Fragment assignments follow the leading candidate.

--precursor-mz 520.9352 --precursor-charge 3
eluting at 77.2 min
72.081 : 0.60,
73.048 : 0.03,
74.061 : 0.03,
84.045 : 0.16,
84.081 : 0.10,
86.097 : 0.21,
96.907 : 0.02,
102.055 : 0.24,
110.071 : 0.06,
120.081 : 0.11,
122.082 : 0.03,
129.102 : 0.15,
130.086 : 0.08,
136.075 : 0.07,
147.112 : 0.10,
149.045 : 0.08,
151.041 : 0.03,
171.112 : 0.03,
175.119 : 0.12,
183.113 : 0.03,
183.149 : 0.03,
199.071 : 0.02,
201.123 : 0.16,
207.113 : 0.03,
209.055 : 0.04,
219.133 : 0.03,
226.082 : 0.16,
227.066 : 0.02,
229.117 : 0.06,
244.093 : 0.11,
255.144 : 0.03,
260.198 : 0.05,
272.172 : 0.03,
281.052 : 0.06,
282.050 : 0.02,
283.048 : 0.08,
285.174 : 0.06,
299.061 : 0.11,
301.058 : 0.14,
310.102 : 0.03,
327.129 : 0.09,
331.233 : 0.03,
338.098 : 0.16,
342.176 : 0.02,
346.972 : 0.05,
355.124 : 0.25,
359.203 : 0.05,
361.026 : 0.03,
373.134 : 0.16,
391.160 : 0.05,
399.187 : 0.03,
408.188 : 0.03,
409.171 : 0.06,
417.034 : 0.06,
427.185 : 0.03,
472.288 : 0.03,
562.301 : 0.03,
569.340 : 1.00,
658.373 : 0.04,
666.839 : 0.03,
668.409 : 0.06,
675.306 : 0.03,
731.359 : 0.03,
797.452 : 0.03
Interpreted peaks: imm. V = 72.081, y1²⁺ = 74.061, imm. E-H2O = 84.045, imm. K-NH3 = 84.081, imm. L/I = 86.097, imm. E = 102.055, y1-H2O = 129.102, y1-NH3 = 130.086, imm. Y = 136.075, y1 = 147.112, a2 = 201.123, b2 = 229.117, y2 = 260.198, y3 = 331.233, internal PTEA = 399.187, y6 = 658.373, y11²⁺ = 666.839, y12²⁺ = 731.359
Likeliest peptide: VEERPYEPTEALK
Confidence in the match: 99%
Not ruled out: none found
Precursor mass error: +0.4 ppm; Share of listed intensity explained: 37%; Bonds covered: 6 of 12; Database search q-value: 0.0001; Observed mass: 1559.784 Da; Residues whose order the peaks leave open: E3-E7, P8-E10

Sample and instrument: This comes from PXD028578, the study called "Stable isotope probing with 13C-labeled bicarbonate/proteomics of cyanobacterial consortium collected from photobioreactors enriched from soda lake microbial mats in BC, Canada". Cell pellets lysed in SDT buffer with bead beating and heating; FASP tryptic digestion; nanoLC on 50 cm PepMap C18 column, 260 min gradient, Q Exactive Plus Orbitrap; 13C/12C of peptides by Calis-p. Sample conditions: organism: cyanobacterial consortium (Candidatus Phormidium alkaliphilum with heterotrophic bacteria); material: cell pellet; treatment: 13C-bicarbonate (2% 13C); setting: stirred photobioreactor, 16:8 h light:dark. The proteins underwent trypsin digestion. Fragment ions were generated by HCD.